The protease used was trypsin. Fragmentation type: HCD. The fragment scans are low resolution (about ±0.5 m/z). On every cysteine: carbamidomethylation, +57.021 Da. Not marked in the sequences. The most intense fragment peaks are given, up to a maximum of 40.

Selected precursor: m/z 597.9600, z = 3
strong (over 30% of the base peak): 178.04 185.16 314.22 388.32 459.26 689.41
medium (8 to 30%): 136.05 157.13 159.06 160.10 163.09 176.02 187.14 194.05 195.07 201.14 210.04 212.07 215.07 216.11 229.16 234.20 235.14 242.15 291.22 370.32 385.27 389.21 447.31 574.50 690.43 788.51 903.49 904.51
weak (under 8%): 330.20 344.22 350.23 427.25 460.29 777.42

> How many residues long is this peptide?
17 residues long.

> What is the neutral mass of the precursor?
Neutral mass = 3 × (m/z − 1.00728) = 1790.858 Da.

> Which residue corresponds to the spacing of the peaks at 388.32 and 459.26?
The interval measures 70.94 and matches alanine (A), residue mass 71.04.

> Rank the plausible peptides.
LAELAYDLDVDDAPGSK
Conf.: 99%
Also possible: none

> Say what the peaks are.
136.05 imm. Y
157.13 a2
185.16 b2
234.20 y2
291.22 y3
314.22 b3
370.32 y4-18
388.32 y4
389.21 y4 iso1
427.25 b4
459.26 y5
460.29 y5 iso1
689.41 y7
788.51 y8
903.49 y9
904.51 y9 iso1